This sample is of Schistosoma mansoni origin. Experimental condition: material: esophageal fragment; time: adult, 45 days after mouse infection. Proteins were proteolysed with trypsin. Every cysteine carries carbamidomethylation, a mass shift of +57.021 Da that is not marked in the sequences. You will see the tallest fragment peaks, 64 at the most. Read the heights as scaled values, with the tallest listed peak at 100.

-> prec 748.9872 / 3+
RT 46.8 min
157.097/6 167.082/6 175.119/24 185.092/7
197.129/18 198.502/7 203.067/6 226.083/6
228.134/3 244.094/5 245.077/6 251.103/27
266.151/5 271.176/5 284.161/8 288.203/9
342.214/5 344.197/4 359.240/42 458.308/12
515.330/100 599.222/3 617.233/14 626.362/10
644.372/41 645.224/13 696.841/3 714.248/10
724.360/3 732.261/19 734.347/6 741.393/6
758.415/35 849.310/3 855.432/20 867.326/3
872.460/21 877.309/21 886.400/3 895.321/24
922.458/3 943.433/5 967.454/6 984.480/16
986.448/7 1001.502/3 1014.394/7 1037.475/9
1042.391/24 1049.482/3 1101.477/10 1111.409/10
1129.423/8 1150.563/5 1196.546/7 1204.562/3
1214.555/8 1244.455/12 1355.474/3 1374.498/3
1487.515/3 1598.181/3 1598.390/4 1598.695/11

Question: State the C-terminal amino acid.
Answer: That is arginine (R).

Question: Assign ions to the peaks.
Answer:
  175.119 y1 +R
  288.203 y2 +L
  359.240 y3 +A
  458.308 y4 +V
  515.330 y5 +G
  644.372 y6 +E
  758.415 y7 +N
  872.460 y8 +N
  1001.502 y9 +E
  645.224 b5
  732.261 b6 +S
  895.321 b7 +Y
  1042.391 b8 +F
  1129.423 b9 +S
  1244.455 b10 +D
  271.176 y2-NH3
  342.214 y3-NH3
  626.362 y6-H2O
  741.393 y7-NH3
  855.432 y8-NH3
  984.480 y9-NH3
  714.248 b6-H2O
  877.309 b7-H2O
  1111.409 b9-H2O
  1355.474 b11-H2O
  251.103 a2
  617.233 a5
  867.326 a7
  1014.394 a8
  157.097 int. GV
  203.067 int. SD
  226.083 int. EN-H2O
  228.134 int. GVA
  244.094 int. EN
  245.077 int. DE

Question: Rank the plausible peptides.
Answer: DYNDHSYFSDENNEGVALR
How sure: firm
Runners-up: none

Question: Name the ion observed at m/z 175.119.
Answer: For m/z 175.119, the assignment is y1: the last residue (R), charge 1+.

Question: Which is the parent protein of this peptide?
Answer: Putative 6-phosphofructo-2-kinase/fructose-2,6-bisphosph at ase (G4VSL5), residues 71 to 89.

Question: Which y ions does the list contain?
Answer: y1, y2, y3, y4, y5, y6, y7, y8 and y9.

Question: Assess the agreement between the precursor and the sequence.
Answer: The calculated m/z is 748.9858, so the error is +1.9 ppm.